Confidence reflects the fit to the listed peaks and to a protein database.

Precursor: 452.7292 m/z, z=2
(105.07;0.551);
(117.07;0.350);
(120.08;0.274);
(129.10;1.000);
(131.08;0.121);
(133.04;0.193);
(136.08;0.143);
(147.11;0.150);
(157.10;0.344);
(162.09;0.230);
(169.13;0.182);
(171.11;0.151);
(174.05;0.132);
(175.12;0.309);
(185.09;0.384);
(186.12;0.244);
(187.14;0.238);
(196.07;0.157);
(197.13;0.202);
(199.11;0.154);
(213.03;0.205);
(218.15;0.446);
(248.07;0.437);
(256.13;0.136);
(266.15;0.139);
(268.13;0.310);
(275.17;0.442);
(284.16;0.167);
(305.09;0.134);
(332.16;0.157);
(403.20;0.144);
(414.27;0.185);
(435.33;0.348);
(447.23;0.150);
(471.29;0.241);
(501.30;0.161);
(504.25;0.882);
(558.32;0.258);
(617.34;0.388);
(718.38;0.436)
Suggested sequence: [+57.0215]-SC[+57.0215]VSPVKA
Confidence in the match: 35%
What each peak is: a1 117.07 | imm. C(cam) 133.04 | y2 218.15 | b2 305.09 | y4 414.27 | y5 501.30

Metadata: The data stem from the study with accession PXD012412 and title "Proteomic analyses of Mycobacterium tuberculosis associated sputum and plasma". The study covers Mycobacterium tuberculosis and Homo sapiens. Sample details: extract: FASP tryptic digest. Cleaved with trypsin. Spectra were recorded on Q Exactive using HCD fragmentation.